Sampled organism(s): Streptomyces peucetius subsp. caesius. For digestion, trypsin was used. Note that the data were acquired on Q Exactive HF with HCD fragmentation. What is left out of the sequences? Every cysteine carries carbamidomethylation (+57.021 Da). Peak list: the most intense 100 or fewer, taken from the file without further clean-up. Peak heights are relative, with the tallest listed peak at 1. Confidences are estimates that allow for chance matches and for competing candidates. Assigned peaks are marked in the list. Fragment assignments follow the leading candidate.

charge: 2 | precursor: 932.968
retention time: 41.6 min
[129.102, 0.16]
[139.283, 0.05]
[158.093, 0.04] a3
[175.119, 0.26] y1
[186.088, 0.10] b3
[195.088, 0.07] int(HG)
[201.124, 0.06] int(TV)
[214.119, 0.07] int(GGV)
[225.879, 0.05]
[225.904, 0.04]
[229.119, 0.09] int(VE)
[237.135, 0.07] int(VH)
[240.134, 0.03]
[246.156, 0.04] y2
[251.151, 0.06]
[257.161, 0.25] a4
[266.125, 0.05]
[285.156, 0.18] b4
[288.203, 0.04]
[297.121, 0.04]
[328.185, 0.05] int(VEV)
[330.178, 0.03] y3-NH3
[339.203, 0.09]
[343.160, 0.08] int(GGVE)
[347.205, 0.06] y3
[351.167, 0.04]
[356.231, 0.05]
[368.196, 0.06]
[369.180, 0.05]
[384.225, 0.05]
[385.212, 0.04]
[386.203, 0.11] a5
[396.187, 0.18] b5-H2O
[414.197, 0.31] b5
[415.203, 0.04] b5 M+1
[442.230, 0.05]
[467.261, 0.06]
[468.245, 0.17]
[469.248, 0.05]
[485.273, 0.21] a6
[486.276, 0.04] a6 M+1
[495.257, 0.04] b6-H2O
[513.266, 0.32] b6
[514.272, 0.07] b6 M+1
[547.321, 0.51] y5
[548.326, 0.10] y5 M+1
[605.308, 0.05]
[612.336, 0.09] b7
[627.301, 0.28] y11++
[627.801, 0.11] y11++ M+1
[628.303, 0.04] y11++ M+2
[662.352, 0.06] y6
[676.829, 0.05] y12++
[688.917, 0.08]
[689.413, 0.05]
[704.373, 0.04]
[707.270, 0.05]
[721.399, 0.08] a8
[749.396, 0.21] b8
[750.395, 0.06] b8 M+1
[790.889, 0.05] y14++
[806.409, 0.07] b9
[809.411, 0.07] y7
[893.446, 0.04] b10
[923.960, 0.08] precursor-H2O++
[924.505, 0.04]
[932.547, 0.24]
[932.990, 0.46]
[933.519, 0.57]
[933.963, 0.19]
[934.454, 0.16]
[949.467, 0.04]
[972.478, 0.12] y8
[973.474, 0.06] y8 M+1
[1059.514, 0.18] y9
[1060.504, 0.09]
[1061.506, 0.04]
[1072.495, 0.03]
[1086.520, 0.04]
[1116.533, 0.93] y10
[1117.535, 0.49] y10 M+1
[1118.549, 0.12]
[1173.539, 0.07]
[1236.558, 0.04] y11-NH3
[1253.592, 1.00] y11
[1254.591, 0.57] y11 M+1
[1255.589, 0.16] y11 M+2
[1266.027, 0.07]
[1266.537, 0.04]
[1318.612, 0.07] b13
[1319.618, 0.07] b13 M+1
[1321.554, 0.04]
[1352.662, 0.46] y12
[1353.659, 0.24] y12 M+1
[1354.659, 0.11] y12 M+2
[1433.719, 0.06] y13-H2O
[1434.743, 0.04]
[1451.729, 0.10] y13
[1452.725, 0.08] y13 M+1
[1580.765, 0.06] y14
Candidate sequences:
#1 AGGVEVVHGSYFDTVTAR, 99%
Calculated mass: 1863.9115 Da | Explained intensity: 71% | Bond coverage: 14 of 17 | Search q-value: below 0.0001 | Order not shown by the fragments: A1-G3, T14-V15